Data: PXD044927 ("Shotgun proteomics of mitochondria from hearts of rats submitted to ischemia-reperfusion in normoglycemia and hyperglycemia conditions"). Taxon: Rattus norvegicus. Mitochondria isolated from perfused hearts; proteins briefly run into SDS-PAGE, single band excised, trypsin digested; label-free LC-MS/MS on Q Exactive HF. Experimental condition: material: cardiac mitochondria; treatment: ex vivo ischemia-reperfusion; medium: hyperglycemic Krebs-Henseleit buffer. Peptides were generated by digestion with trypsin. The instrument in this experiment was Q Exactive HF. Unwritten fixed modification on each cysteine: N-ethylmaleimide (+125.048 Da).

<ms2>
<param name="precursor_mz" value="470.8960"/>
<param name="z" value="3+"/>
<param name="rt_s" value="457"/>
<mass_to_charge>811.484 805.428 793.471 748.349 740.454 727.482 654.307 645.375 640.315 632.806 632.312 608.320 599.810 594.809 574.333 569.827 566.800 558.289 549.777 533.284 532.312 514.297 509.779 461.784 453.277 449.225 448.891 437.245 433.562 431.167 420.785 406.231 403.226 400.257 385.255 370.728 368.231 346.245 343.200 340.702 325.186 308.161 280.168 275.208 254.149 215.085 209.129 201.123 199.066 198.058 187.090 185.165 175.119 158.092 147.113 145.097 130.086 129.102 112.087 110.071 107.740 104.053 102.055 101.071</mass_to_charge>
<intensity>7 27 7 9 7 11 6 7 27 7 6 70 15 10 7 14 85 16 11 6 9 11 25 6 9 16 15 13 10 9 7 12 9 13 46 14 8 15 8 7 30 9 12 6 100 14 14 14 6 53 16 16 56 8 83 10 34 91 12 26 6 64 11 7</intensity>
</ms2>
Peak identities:
175.119: y1+
385.255: y3+
514.297: y4+
805.428: y7+
509.779: y9++
566.800: y10++
640.315: y11++
158.092: y1-NH3+
368.231: y3-NH3+
558.289: y10-NH3++
608.320: y11-CH4SO++
215.085: b2-CH4SO+
102.055: Imm-E
104.053: Imm-M
110.071: Imm-H
112.087: Imm-R-NH3
First choice: MM[Oxidation]NGRPGHEPLR 0.75 or M[Oxidation]MNGRPGHEPLR 0.25
Protein match: NADH dehydrogenase [ubiquinone] 1 subunit C2 (Ndufc2, A6I691); Position in protein: 1-12; Organism: Rattus norvegicus; Observed mass: 1409.666 Da